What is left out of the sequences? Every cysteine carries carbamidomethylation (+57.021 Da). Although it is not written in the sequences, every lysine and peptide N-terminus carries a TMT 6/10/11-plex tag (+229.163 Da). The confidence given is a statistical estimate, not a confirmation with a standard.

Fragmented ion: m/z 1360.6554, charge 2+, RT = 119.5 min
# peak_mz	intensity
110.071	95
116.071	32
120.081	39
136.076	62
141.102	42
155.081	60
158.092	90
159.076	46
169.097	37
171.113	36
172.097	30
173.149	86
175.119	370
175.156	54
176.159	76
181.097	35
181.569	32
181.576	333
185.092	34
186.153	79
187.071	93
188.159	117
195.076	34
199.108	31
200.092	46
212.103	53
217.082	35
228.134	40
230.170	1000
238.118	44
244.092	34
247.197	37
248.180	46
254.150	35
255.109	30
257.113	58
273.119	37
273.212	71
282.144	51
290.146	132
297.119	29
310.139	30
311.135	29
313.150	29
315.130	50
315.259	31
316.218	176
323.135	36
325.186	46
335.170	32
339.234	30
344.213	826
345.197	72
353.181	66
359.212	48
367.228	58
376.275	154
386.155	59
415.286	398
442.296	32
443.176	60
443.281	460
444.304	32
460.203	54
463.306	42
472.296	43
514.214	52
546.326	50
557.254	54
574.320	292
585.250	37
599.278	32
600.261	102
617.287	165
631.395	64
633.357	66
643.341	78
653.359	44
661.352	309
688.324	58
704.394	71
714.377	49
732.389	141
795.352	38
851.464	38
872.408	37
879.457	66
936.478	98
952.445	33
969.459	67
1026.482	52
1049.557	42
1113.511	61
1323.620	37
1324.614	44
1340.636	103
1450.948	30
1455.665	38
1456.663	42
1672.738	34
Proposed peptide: NVMSAFGLTDDQVSGPPSAPTEDR, probability 0.99
PTMs: only the fixed ones
Error: +0.0 ppm
Matched intensity: 69%
Bond coverage: 18 of 23
Protein's organism: Mus musculus
Identified fragments:
- imm(F), 120.081
- int(AP-CO), 141.102
- int(GP), 155.081
- y1-NH3, 158.092
- int(SA), 159.076
- int(AP), 169.097
- int(GL), 171.113
- y1, 175.119
- int(PT-H2O), 181.097
- int(PS), 185.092
- int(PT), 199.108
- int(TD), 217.082
- int(QV), 228.134
- cleaved tag, 230.170
- int(DQ), 244.092
- y2-NH3, 273.119
- int(PPS), 282.144
- y2, 290.146
- a1, 316.218
- b1, 344.213
- int(PPSA), 353.181
- a2, 415.286
- int(PTED), 443.176
- b2, 443.281
- a3, 546.326
- b3, 574.320
- y5-H2O, 599.278
- y5-NH3, 600.261
- y5, 617.287
- a4, 633.357
- b4-H2O, 643.341
- b4, 661.352
- y6, 688.324
- a5, 704.394
- b5-H2O, 714.377
- b5, 732.389
- a6, 851.464
- y8, 872.408
- b6, 879.457
- b7, 936.478
- y9, 969.459
- y10, 1026.482
- b8, 1049.557
- y11, 1113.511
- y13-NH3, 1323.620
- y13-NH3 iso1, 1324.614
- y13, 1340.636
- y14, 1455.665
- y14 iso1, 1456.663

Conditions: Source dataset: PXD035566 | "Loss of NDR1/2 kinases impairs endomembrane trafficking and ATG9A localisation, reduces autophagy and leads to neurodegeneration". Derived from Mus musculus. Recorded for this sample: strain: C57BL/6J background; material: hippocampus; time: postnatal day 20; extract: total proteome (phospho-enrichment flow-through), high-pH reversed-phase fraction; tmt mix: 5 control and 5 Ndr1/2 double knockout hippocampi; fraction: high-pH fraction 4. The digesting enzyme was trypsin. Acquisition details: instrument Orbitrap Eclipse, fragmentation HCD.